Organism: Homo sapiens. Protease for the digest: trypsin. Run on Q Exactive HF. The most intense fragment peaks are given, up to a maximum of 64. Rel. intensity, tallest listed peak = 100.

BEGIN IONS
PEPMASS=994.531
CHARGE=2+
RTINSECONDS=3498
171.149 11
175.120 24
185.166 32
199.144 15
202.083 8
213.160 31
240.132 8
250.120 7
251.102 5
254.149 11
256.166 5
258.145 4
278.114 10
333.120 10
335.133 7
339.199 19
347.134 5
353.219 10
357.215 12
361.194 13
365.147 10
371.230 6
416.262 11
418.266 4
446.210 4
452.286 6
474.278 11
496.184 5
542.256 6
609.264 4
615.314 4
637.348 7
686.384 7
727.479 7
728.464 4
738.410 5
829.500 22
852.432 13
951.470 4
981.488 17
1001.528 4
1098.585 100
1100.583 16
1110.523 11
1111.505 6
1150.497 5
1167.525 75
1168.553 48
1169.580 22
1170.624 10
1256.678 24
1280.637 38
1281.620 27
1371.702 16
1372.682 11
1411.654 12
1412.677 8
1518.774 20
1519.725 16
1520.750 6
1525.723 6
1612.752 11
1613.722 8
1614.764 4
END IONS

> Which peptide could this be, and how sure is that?
VVGTIFDSAPGDSNLVGALR - high, 99%

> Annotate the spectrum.
171.149 a2, 175.120 y1, 199.144 b2, 256.166 b3, 258.145 int(VGT), 339.199 b4-18, 357.215 b4, 371.230 int(VGTI), 416.262 y4, 452.286 b5-18, 829.500 y8, 1001.528 y10, 1098.585 y11, 1256.678 y13, 1371.702 y14, 1518.774 y15
Probably co-isolated: VLYSNMLGEENTYLWR, 2+, precursor 994.47. Ions: 213.160 b2, 637.348 y4, 981.488 y7, 1110.523 y8, 1280.637 y10, 1525.723 y12, 1612.752 y13